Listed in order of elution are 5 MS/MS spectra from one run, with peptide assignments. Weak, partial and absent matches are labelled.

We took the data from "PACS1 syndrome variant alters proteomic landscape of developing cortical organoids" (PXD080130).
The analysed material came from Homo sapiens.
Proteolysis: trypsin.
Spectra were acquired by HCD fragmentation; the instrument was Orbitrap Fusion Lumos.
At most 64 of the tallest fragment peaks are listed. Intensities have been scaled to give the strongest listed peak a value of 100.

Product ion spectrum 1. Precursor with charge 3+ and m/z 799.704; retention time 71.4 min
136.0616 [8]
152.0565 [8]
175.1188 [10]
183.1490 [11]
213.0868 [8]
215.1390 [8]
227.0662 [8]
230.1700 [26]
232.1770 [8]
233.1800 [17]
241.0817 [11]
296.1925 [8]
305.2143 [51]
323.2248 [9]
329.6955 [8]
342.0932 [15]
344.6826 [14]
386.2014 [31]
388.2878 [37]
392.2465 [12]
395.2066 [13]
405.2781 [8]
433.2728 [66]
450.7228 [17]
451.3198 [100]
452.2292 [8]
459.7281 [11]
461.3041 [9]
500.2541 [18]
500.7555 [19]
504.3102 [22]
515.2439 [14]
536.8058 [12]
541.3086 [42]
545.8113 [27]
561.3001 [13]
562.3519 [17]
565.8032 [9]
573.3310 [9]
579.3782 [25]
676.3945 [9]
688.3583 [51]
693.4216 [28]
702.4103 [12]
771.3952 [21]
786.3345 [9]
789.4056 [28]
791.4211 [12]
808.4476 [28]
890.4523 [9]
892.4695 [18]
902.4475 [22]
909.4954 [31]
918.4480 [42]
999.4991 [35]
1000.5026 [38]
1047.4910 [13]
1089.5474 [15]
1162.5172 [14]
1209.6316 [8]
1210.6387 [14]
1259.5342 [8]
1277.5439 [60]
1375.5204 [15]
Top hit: [TMTpro]-QAS[Phospho]DTEEDDITDNQK[TMTpro]
Match probability: 99%
Competing matches: none in contention
Elemental formula: C82[13C]14H156N21[15N]4O43P; Share of listed intensity explained: 51%; Taxon: Homo sapiens; Stretches of unproven order: S3-D4, T5-D9
Annotated peaks:
136.0616 [8] ?
152.0565 [8] ?
175.1188 [10] ?
183.1490 [11] ?
213.0868 [8] ?
215.1390 [8] internal IT
227.0662 [8] ?
230.1700 [26] ?
232.1770 [8] ?
233.1800 [17] ?
241.0817 [11] ?
296.1925 [8] ?
305.2143 [51] tag ion
323.2248 [9] ?
329.6955 [8] ?
342.0932 [15] ?
344.6826 [14] ?
386.2014 [31] ?
388.2878 [37] ?
392.2465 [12] ?
395.2066 [13] ?
405.2781 [8] a(1)
433.2728 [66] b(1)
450.7228 [17] ?
451.3198 [100] y(1)
452.2292 [8] ?
459.7281 [11] ?
461.3041 [9] ?
500.2541 [18] ?
500.7555 [19] ?
504.3102 [22] b(2)
515.2439 [14] ?
536.8058 [12] ?
541.3086 [42] ?
545.8113 [27] ?
561.3001 [13] ?
562.3519 [17] y(2)-NH3
565.8032 [9] ?
573.3310 [9] b(3)-H3PO4
579.3782 [25] y(2)
676.3945 [9] y(3)-NH3
688.3583 [51] b(4)-H3PO4
693.4216 [28] y(3)
702.4103 [12] ?
771.3952 [21] ?
786.3345 [9] b(4)
789.4056 [28] b(5)-H3PO4
791.4211 [12] y(4)-NH3
808.4476 [28] y(4)
890.4523 [9] ?
892.4695 [18] y(5)-NH3
902.4475 [22] ?
909.4954 [31] y(5)
918.4480 [42] b(6)-H3PO4
999.4991 [35] ?
1000.5026 [38] ?
1047.4910 [13] b(7)-H3PO4
1089.5474 [15] ?
1162.5172 [14] b(8)-H3PO4
1209.6316 [8] ?
1210.6387 [14] ?
1259.5342 [8] ?
1277.5439 [60] b(9)-H3PO4
1375.5204 [15] b(9)

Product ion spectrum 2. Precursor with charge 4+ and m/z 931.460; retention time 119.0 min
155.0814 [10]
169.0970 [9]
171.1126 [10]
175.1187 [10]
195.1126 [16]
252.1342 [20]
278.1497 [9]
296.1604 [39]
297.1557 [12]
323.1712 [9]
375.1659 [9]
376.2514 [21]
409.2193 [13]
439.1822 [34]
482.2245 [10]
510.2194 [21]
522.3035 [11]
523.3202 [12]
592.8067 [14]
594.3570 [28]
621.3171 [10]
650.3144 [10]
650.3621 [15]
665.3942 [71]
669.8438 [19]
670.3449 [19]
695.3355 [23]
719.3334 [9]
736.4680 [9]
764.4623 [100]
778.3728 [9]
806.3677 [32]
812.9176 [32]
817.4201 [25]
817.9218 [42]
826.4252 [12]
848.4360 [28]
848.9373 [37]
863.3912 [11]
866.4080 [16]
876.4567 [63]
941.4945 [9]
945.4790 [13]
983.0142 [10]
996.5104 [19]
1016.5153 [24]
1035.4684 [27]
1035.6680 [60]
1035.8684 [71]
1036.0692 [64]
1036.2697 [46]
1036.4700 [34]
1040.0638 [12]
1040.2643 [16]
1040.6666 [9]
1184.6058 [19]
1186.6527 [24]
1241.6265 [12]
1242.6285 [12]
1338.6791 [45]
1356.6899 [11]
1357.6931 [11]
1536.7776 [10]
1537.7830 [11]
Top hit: [TMTpro]-AFAAVPTSHPPEDAPAQPPTPGPAAS[Phospho]PEQLSFR
Match probability: 99%
Competing matches: none in contention
Elemental formula: C158[13C]7H250N41[15N]2O53P; Share of listed intensity explained: 66%; Taxon: Homo sapiens; Stretches of unproven order: P6-H9, P10-D13, P15-Q17, P18-S26, P27-E28, S31-F32
Annotated peaks:
155.0814 [10] internal PG
169.0970 [9] internal AP
171.1126 [10] internal AV
175.1187 [10] y(1)
195.1126 [16] internal PP
252.1342 [20] internal PGP
278.1497 [9] internal PPT-H2O
296.1604 [39] internal PPT
297.1557 [12] internal PAQ
323.1712 [9] internal QPP
375.1659 [9] ?
376.2514 [21] b(1)
409.2193 [13] y(3)
439.1822 [34] internal PPED
482.2245 [10] ?
510.2194 [21] internal PPEDA
522.3035 [11] y(4)
523.3202 [12] b(2)
592.8067 [14] y(11)-H3PO4²⁺
594.3570 [28] b(3)
621.3171 [10] y(12)-H3PO4²⁺
650.3144 [10] ?
650.3621 [15] y(5)
665.3942 [71] b(4)
669.8438 [19] y(13)-H3PO4²⁺
670.3449 [19] y(13)-H3PO4²⁺ iso1
695.3355 [23] ?
719.3334 [9] ?
736.4680 [9] a(5)
764.4623 [100] b(5)
778.3728 [9] ?
806.3677 [32] ?
812.9176 [32] b(13)²⁺
817.4201 [25] y(16)-H3PO4²⁺
817.9218 [42] y(16)-H3PO4²⁺ iso1
826.4252 [12] ?
848.4360 [28] b(14)²⁺
848.9373 [37] b(14)²⁺ iso1
863.3912 [11] ?
866.4080 [16] y(16)²⁺
876.4567 [63] y(7)
941.4945 [9] ?
945.4790 [13] y(8)-H3PO4
983.0142 [10] ?
996.5104 [19] b(17)²⁺
1016.5153 [24] y(9)-H3PO4
1035.4684 [27] ?
1035.6680 [60] ?
1035.8684 [71] ?
1036.0692 [64] ?
1036.2697 [46] ?
1036.4700 [34] ?
1040.0638 [12] ?
1040.2643 [16] ?
1040.6666 [9] ?
1184.6058 [19] y(11)-H3PO4
1186.6527 [24] b(9)
1241.6265 [12] y(12)-H3PO4
1242.6285 [12] y(12)-H3PO4 iso1
1338.6791 [45] y(13)-H3PO4
1356.6899 [11] ?
1357.6931 [11] ?
1536.7776 [10] y(15)-H3PO4
1537.7830 [11] y(15)-H3PO4 iso1

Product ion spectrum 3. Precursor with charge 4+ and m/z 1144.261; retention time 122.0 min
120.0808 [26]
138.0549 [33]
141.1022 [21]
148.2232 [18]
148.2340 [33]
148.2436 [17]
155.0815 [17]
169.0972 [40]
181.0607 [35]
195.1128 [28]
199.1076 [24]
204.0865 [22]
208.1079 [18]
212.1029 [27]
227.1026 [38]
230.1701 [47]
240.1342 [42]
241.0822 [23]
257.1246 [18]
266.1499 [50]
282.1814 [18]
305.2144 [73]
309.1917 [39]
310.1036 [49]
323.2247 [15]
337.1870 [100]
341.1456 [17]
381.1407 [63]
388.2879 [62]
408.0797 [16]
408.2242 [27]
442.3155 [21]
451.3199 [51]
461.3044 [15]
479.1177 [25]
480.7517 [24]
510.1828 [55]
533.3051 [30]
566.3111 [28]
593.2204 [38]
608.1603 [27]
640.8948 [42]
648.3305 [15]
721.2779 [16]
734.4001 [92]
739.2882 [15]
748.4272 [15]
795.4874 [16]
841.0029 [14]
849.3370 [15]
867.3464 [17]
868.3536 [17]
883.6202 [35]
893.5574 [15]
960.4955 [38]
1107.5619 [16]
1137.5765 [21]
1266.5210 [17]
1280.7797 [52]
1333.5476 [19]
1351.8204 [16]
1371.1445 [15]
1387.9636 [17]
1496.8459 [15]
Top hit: [TMTpro]-SSSPAPEFLASS[Phospho]PPDNK[TMTpro]SPDEATAADQES[Phospho]EDDLSASR
Match probability: 25%
Competing matches: [TMTpro]-SSSPAPEFLASSPPDNK[TMTpro]S[Phospho]PDEATAADQES[Phospho]EDDLSASR, probability 15%; [TMTpro]-SSSPAPEFLASS[Phospho]PPDNK[TMTpro]S[Phospho]PDEATAADQESEDDLSASR, probability 5%; [TMTpro]-SSSPAPEFLAS[Phospho]SPPDNK[TMTpro]SPDEATAADQES[Phospho]EDDLSASR, probability 5%
Annotated peaks, taking the likeliest candidate:
120.0808 [26] immonium F
138.0549 [33] ?
141.1022 [21] ?
148.2232 [18] ?
148.2340 [33] ?
148.2436 [17] ?
155.0815 [17] ?
169.0972 [40] ?
181.0607 [35] ?
195.1128 [28] ?
199.1076 [24] ?
204.0865 [22] ?
208.1079 [18] ?
212.1029 [27] ?
227.1026 [38] ?
230.1701 [47] ?
240.1342 [42] ?
241.0822 [23] ?
257.1246 [18] ?
266.1499 [50] ?
282.1814 [18] ?
305.2144 [73] tag ion
309.1917 [39] ?
310.1036 [49] ?
323.2247 [15] ?
337.1870 [100] ?
341.1456 [17] ?
381.1407 [63] ?
388.2879 [62] ?
408.0797 [16] ?
408.2242 [27] ?
442.3155 [21] ?
451.3199 [51] ?
461.3044 [15] ?
479.1177 [25] ?
480.7517 [24] ?
510.1828 [55] ?
533.3051 [30] y(5)
566.3111 [28] b(3)
593.2204 [38] ?
608.1603 [27] ?
640.8948 [42] ?
648.3305 [15] y(6)
721.2779 [16] ?
734.4001 [92] b(5)
739.2882 [15] ?
748.4272 [15] ?
795.4874 [16] ?
841.0029 [14] ?
849.3370 [15] ?
867.3464 [17] ?
868.3536 [17] ?
883.6202 [35] ?
893.5574 [15] ?
960.4955 [38] b(7)
1107.5619 [16] b(8)
1137.5765 [21] ?
1266.5210 [17] ?
1280.7797 [52] ?
1333.5476 [19] y(12)-H3PO4
1351.8204 [16] ?
1371.1445 [15] ?
1387.9636 [17] ?
1496.8459 [15] ?

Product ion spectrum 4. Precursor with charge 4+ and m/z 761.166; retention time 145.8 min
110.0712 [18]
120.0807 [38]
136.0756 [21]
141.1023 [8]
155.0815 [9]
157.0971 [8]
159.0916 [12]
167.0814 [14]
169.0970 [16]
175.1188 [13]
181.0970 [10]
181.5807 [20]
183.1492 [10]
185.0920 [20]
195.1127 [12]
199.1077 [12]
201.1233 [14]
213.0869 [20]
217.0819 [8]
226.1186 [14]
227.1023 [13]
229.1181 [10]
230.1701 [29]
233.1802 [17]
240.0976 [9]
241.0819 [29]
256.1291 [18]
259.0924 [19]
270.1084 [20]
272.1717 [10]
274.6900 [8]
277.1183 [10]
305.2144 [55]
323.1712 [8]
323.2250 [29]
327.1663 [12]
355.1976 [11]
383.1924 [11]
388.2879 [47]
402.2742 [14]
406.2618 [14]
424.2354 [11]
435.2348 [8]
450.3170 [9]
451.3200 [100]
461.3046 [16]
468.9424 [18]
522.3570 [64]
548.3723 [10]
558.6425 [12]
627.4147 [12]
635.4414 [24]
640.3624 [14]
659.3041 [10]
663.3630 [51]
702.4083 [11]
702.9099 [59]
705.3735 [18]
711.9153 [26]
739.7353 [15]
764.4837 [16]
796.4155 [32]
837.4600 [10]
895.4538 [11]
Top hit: [TMTpro]-TFSSS[Phospho]PPK[TMTpro]PGDIFEVELAK[TMTpro]
Match probability: 60%
Competing matches: [TMTpro]-TFSS[Phospho]SPPK[TMTpro]PGDIFEVELAK[TMTpro], probability 40%
Taxon: Homo sapiens
Annotated peaks, taking the likeliest candidate:
110.0712 [18] ?
120.0807 [38] immonium F
136.0756 [21] ?
141.1023 [8] ?
155.0815 [9] ?
157.0971 [8] ?
159.0916 [12] ?
167.0814 [14] ?
169.0970 [16] ?
175.1188 [13] ?
181.0970 [10] ?
181.5807 [20] ?
183.1492 [10] ?
185.0920 [20] ?
195.1127 [12] ?
199.1077 [12] ?
201.1233 [14] ?
213.0869 [20] ?
217.0819 [8] ?
226.1186 [14] ?
227.1023 [13] ?
229.1181 [10] ?
230.1701 [29] ?
233.1802 [17] ?
240.0976 [9] ?
241.0819 [29] ?
256.1291 [18] ?
259.0924 [19] ?
270.1084 [20] internal PGD
272.1717 [10] ?
274.6900 [8] ?
277.1183 [10] ?
305.2144 [55] tag ion
323.1712 [8] ?
323.2250 [29] ?
327.1663 [12] ?
355.1976 [11] ?
383.1924 [11] internal PGDI
388.2879 [47] ?
402.2742 [14] ?
406.2618 [14] b(1)
424.2354 [11] ?
435.2348 [8] ?
450.3170 [9] ?
451.3200 [100] y(1)
461.3046 [16] ?
468.9424 [18] ?
522.3570 [64] y(2)
548.3723 [10] ?
558.6425 [12] ?
627.4147 [12] internal PPK[TMTpro]
635.4414 [24] y(3)
640.3624 [14] b(3)
659.3041 [10] internal PGDIFE
663.3630 [51] ?
702.4083 [11] internal K[TMTpro]PGD
702.9099 [59] ?
705.3735 [18] ?
711.9153 [26] b(8)-H3PO4²⁺
739.7353 [15] ?
764.4837 [16] y(4)
796.4155 [32] b(5)-H3PO4
837.4600 [10] ?
895.4538 [11] b(11)²⁺

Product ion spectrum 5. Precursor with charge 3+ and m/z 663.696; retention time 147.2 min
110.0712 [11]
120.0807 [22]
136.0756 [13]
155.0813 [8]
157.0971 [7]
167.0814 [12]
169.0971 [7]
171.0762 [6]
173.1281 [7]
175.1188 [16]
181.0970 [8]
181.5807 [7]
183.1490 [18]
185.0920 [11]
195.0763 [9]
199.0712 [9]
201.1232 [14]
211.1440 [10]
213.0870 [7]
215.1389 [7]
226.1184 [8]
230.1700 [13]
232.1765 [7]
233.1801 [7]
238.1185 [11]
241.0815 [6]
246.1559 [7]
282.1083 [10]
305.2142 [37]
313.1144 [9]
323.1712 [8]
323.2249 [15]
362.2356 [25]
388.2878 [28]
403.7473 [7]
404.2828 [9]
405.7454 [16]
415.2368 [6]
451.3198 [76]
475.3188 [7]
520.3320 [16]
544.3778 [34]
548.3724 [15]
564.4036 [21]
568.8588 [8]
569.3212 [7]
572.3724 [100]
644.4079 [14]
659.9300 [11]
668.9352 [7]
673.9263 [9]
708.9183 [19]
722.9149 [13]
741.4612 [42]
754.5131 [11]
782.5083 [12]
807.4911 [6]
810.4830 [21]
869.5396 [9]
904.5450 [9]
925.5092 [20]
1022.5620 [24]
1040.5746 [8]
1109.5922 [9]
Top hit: [TMTpro]-GPLPLSPDS[Phospho]PATLLAR
Match probability: 99%
Competing matches: none in contention
Elemental formula: C80[13C]7H147N20[15N]2O28P; Share of listed intensity explained: 41%; Taxon: Homo sapiens; Stretches of unproven order: P2-L3, P4-L5, P7-S9, A11-L14
Annotated peaks:
110.0712 [11] ?
120.0807 [22] ?
136.0756 [13] ?
155.0813 [8] ?
157.0971 [7] ?
167.0814 [12] ?
169.0971 [7] ?
171.0762 [6] ?
173.1281 [7] ?
175.1188 [16] y(1)
181.0970 [8] ?
181.5807 [7] ?
183.1490 [18] ?
185.0920 [11] ?
195.0763 [9] ?
199.0712 [9] ?
201.1232 [14] ?
211.1440 [10] ?
213.0870 [7] ?
215.1389 [7] ?
226.1184 [8] ?
230.1700 [13] ?
232.1765 [7] ?
233.1801 [7] ?
238.1185 [11] ?
241.0815 [6] ?
246.1559 [7] y(2)
282.1083 [10] ?
305.2142 [37] tag ion
313.1144 [9] ?
323.1712 [8] ?
323.2249 [15] ?
362.2356 [25] b(1)
388.2878 [28] ?
403.7473 [7] ?
404.2828 [9] ?
405.7454 [16] y(8)-H3PO4²⁺
415.2368 [6] ?
451.3198 [76] ?
475.3188 [7] ?
520.3320 [16] ?
544.3778 [34] a(3)
548.3724 [15] ?
564.4036 [21] ?
568.8588 [8] ?
569.3212 [7] ?
572.3724 [100] b(3)
644.4079 [14] y(6)
659.9300 [11] ?
668.9352 [7] ?
673.9263 [9] ?
708.9183 [19] ?
722.9149 [13] ?
741.4612 [42] y(7)
754.5131 [11] a(5)
782.5083 [12] b(5)
807.4911 [6] ?
810.4830 [21] y(8)-H3PO4
869.5396 [9] b(6)
904.5450 [9] ?
925.5092 [20] y(9)-H3PO4
1022.5620 [24] y(10)-H3PO4
1040.5746 [8] ?
1109.5922 [9] y(11)-H3PO4